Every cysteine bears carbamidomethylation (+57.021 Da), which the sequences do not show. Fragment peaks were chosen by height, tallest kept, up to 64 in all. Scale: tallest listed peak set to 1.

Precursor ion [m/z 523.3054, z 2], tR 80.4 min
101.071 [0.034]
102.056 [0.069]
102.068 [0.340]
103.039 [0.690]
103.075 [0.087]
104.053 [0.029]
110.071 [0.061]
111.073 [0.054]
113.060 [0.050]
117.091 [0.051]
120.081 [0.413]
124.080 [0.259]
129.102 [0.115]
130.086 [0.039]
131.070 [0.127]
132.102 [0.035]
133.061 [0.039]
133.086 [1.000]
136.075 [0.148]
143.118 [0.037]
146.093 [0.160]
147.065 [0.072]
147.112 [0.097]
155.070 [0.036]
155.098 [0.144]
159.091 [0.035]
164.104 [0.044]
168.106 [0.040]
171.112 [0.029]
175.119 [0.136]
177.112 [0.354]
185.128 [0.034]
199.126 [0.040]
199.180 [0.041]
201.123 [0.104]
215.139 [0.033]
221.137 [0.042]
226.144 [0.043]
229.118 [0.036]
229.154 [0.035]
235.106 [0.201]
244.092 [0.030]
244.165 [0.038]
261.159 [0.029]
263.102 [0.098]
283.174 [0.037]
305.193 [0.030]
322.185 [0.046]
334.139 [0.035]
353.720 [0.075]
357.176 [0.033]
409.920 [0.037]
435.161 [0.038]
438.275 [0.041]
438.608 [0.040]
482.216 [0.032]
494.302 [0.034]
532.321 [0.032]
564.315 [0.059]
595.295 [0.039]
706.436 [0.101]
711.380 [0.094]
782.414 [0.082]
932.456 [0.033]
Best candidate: not identified
Precursor neutral mass: 1044.596 Da

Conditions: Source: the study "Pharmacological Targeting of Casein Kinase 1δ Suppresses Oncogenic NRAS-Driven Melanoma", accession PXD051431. The material is from Homo sapiens. The study asks how oncogenic NRAS Q61 mutants are stabilised in melanoma and identifies CK1δ and the deubiquitinase USP46 as regulators. Tandem affinity purification coupled to mass spectrometry was used to find interactors of FLAG-S-tagged NRAS Q61R and USP46, compared with an empty vector control, in melanoma cells. Recorded for this sample: material: cells; treatment: bait: FLAG-S-USP46; extract: tandem affinity purification (anti-FLAG then S-protein). The proteins had been digested by trypsin. MS instrument: Q Exactive | fragmentation: HCD.